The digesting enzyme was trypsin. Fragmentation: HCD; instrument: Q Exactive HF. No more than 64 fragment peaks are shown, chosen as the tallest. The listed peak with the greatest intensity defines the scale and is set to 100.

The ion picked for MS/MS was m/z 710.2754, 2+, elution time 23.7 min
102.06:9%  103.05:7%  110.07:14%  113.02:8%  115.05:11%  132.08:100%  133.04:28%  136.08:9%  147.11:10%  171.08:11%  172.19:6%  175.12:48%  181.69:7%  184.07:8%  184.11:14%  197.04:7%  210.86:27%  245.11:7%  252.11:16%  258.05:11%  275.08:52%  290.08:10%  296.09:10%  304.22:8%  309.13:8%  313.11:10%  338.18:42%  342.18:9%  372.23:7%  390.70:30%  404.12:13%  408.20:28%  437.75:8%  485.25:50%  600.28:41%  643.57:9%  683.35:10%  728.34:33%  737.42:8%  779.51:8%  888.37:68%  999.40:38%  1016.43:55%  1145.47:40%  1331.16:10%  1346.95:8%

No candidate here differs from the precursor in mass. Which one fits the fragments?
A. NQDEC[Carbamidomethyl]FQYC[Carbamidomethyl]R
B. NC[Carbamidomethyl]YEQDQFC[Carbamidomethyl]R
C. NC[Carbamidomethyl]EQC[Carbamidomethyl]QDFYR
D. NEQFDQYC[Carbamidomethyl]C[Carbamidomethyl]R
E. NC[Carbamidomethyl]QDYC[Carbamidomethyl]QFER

C, sequence NC[Carbamidomethyl]EQC[Carbamidomethyl]QDFYR. Matched b and y ions per candidate: 1 for A, 3 for B, 10 for C, 1 for D and 3 for E.

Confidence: very high, 99%
Assigned peaks: y6 at 888.37 | y7 at 1016.43 | b2 at 275.08 | y3 at 485.25 | y1 at 175.12 | y2 at 338.18 | y4 at 600.28 | y8 at 1145.47 | y7-NH3 at 999.40 | y5 at 728.34 | imm. C(cam) at 133.04 | b3 at 404.12 | b2-NH3 at 258.05 | internal C[Carbamidomethyl]E at 290.08 | imm. E at 102.06 | imm. Y at 136.08